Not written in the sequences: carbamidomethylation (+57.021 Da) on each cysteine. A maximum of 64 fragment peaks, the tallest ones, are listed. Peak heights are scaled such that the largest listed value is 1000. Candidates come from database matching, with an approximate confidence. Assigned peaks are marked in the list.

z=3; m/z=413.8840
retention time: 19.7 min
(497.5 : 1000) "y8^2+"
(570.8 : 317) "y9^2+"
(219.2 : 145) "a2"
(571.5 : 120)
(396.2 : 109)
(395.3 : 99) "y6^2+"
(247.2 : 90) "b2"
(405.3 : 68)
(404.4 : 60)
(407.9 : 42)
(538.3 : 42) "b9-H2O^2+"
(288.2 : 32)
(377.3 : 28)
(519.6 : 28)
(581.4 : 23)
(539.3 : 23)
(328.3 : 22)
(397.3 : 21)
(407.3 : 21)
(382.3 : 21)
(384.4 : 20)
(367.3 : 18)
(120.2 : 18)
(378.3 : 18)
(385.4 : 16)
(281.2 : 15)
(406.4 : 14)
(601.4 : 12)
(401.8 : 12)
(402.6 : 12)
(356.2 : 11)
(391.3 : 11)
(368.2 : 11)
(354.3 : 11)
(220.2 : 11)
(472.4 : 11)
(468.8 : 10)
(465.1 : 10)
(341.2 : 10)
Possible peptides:
1. VFGFVEEERK, 0.99
PTMs: none
Elemental formula: C57H86N14O17
Monoisotopic mass: 1238.6295 Da
Precursor mass error: +0.5 ppm
Share of listed intensity explained: 66%
Bond coverage: 3 of 9
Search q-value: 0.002
Measured neutral mass: 1238.630 Da

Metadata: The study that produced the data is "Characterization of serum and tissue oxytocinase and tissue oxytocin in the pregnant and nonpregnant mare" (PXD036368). The sample was obtained from Equus caballus. Protease for the digest: trypsin. Recorded on Orbitrap Fusion. The fragment scans are low resolution (about ±0.5 m/z).